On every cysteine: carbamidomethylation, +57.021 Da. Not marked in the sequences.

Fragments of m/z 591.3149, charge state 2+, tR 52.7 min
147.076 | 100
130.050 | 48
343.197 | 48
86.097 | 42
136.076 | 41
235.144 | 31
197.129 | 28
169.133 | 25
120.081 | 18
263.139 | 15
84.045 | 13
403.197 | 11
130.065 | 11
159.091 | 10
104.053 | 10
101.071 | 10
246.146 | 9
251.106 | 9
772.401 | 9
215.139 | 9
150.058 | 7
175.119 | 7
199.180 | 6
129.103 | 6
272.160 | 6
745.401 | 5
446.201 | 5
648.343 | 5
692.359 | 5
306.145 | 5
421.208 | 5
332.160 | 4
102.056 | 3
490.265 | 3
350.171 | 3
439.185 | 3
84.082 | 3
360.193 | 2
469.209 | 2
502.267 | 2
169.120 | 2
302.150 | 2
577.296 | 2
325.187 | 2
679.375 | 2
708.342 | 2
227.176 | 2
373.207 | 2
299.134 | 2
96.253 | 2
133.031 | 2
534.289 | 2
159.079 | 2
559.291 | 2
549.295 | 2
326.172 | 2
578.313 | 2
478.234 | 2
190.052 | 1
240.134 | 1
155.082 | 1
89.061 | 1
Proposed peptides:
1) YVSAITGFPVQ (0.99)
Calculated monoisotopic mass: 1180.6128 Da | Mass error: +2.0 ppm | Intensity explained: 78% | Bonds covered: 8 of 10 | From protein: 2-isopropylmalate synthase (leuA, B8H607) | Protein positions: 282-292 | Order not shown by the fragments: Y1-V2, T6-G7
Annotated peaks:
147.076 | 100 <y(1)>
130.050 | 48 <y(1)-NH3>
343.197 | 48 <y(3)>
86.097 | 42 <imm L/I>
136.076 | 41 <imm Y>
235.144 | 31 <a(2)>
197.129 | 28 <int PV>
169.133 | 25 <int PV-CO>
120.081 | 18 <imm F>
263.139 | 15 <b(2)>
84.045 | 13 <imm Q-NH3>
403.197 | 11 <b(4)-H2O>
130.065 | 11 <none>
159.091 | 10 <none>
104.053 | 10 <none>
101.071 | 10 <imm Q>
246.146 | 9 <y(2)>
251.106 | 9 <none>
772.401 | 9 <none>
215.139 | 9 <int IT>
150.058 | 7 <none>
175.119 | 7 <none>
199.180 | 6 <none>
129.103 | 6 <none>
272.160 | 6 <int SAI>
745.401 | 5 <none>
446.201 | 5 <none>
648.343 | 5 <none>
692.359 | 5 <b(7)>
306.145 | 5 <int TGF>
421.208 | 5 <b(4)>
332.160 | 4 <b(3)-H2O>
102.056 | 3 <none>
490.265 | 3 <y(4)>
350.171 | 3 <b(3)>
439.185 | 3 <none>
84.082 | 3 <none>
360.193 | 2 <none>
469.209 | 2 <none>
502.267 | 2 <none>
169.120 | 2 <none>
302.150 | 2 <int GFP>
577.296 | 2 <none>
325.187 | 2 <y(3)-H2O>
679.375 | 2 <none>
708.342 | 2 <none>
227.176 | 2 <none>
373.207 | 2 <int SAIT>
299.134 | 2 <none>
96.253 | 2 <none>
133.031 | 2 <none>
534.289 | 2 <b(5)>
159.079 | 2 <none>
559.291 | 2 <none>
549.295 | 2 <none>
326.172 | 2 <y(3)-NH3>
578.313 | 2 <none>
478.234 | 2 <none>
190.052 | 1 <none>
240.134 | 1 <none>
155.082 | 1 <none>
89.061 | 1 <none>

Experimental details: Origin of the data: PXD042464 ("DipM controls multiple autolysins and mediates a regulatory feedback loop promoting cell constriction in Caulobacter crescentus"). This one is from Caulobacter vibrioides. Sample conditions: strain: NA1000 derivative; material: cells; extract: anti-FLAG co-immunoprecipitation after formaldehyde crosslinking. Digestion of the proteins employed trypsin. Which instrument and fragmentation? Q Exactive Plus and HCD.